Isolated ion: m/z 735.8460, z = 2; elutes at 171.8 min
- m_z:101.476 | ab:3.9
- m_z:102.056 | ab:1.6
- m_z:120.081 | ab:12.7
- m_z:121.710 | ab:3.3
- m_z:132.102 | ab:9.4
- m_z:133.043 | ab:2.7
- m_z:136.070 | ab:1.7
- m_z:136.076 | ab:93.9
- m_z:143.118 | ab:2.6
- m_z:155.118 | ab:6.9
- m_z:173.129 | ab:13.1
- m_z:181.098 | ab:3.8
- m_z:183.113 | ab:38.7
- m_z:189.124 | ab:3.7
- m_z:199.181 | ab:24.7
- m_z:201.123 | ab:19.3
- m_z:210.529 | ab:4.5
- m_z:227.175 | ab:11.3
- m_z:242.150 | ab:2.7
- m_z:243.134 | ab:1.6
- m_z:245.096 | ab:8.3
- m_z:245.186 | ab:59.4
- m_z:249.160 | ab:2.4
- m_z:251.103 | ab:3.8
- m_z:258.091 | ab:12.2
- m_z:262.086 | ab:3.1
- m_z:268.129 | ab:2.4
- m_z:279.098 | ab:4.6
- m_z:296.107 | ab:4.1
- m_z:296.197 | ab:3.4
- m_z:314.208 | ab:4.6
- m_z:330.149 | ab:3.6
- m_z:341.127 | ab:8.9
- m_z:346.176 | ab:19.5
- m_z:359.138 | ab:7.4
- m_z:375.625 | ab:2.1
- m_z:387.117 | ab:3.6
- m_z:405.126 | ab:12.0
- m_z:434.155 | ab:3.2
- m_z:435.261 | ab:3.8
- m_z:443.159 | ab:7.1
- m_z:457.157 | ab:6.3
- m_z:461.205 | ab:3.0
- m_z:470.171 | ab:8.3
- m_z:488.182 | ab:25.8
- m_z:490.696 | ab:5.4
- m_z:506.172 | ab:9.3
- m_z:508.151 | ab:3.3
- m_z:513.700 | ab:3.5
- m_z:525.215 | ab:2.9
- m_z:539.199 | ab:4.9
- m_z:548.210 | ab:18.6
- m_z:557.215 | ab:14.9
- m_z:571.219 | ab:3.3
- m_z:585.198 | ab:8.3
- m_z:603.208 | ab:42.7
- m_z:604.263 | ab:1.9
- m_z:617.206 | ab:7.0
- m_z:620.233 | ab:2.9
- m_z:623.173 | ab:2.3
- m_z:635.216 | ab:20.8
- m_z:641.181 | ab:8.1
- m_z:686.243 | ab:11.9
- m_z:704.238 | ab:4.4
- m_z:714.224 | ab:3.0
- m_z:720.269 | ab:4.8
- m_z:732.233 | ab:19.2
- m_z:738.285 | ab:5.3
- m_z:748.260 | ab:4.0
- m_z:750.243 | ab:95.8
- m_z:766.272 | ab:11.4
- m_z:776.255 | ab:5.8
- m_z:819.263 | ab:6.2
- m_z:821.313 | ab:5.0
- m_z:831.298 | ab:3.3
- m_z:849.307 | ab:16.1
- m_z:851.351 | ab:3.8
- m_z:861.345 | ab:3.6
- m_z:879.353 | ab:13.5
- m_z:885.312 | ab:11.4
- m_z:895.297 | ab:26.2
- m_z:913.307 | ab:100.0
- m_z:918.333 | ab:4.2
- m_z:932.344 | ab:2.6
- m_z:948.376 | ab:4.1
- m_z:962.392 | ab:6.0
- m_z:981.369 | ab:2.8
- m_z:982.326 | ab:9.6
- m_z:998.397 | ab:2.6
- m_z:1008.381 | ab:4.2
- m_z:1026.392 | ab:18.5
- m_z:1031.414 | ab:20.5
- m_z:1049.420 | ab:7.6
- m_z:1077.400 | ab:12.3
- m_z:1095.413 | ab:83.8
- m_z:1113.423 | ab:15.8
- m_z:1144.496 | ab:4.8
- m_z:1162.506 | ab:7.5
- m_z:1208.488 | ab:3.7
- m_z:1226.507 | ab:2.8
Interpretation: M(ox)PC(cam)TEDYLSLIL, fairly confident, 95%
Mods: oxidation on M1 and carbamidomethylation on C3; Molecular formula: C64H103N13O22S2; Calculated mass: 1469.6782 Da; Mass error: -0.5 ppm; Backbone bonds with an ion: 10 of 11; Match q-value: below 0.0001; Source protein: Albumin (ALB, P02769); Location: 469-480; Precursor neutral mass: 1469.677 Da; Cleavage: one end was not made by the enzyme; Residues the ladder does not order: M1-P2
Interpreted peaks: 102.056 = imm(E); 132.102 = y1; 133.043 = imm(C(cam)); 136.076 = imm(Y); 173.129 = internal-LS-CO; 181.098 = b2-CH4SO; 183.113 = internal-LS-H2O; 201.123 = internal-LS; 227.175 = y2-H2O; 245.096 = b2; 245.186 = y2; 251.103 = internal-DY-CO; 258.091 = internal-PC(cam); 262.086 = internal-C(cam)T; 279.098 = internal-DY; 296.197 = internal-LSL-H2O; 314.208 = internal-LSL; 341.127 = b3-CH4SO; 359.138 = internal-PC(cam)T; 387.117 = b3-H2O; 405.126 = b3; 488.182 = internal-PC(cam)TE; 506.172 = b4; 571.219 = b5-CH4SO; 603.208 = internal-PC(cam)TED; 617.206 = b5-H2O; 635.216 = b5; 686.243 = b6-CH4SO; 732.233 = b6-H2O; 750.243 = b6; 766.272 = internal-PC(cam)TEDY; 849.307 = b7-CH4SO; 885.312 = a7; 895.297 = b7-H2O; 913.307 = b7; 962.392 = b8-CH4SO; 998.397 = a8; 1008.381 = b8-H2O; 1026.392 = b8; 1049.420 = b9-CH4SO; 1095.413 = b9-H2O; 1113.423 = b9; 1162.506 = b10-CH4SO; 1208.488 = b10-H2O; 1226.507 = b10

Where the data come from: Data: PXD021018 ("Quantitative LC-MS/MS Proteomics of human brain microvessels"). Species: Homo sapiens. Conditions of this sample: material: brain microvessels; extract: tryptic peptides (FASP). Proteins were cut into peptides with trypsin. Fragmentation by HCD; spectra measured on Q Exactive HF.